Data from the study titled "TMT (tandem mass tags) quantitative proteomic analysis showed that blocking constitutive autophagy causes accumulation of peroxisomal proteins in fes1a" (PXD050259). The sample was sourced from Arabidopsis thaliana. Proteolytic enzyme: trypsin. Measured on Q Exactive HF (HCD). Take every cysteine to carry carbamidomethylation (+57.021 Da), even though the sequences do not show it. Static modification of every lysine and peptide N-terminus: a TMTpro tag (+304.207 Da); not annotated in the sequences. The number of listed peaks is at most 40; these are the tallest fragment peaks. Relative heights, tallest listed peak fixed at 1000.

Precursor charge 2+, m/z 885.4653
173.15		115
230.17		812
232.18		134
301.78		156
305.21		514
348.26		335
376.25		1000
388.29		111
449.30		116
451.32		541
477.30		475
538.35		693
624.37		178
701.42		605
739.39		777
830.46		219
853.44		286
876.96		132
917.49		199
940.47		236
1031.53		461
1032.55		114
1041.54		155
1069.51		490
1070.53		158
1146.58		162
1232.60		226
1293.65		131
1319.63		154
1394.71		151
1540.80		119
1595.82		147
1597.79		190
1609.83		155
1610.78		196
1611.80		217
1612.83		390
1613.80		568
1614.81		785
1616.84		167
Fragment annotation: 305.21 whole tag, 348.26 a1+, 376.25 b1+, 449.30 a2+, 451.32 y1+, 477.30 b2+, 538.35 y2+, 624.37 b3+, 701.42 y3+, 739.39 b4+, 830.46 y4+, 853.44 b5+, 917.49 y5+, 940.47 b6+, 1031.53 y6+, 1069.51 b7+
Assignment: ATFDNSEYSK
Conf.: confident
Modified residues: only the fixed ones | Elemental formula: C66[13C]14H122N14[15N]4O26 | Monoisotopic mass: 1768.9129 Da | Precursor error: +1.8 ppm | Cleavages seen: 9 of 9 | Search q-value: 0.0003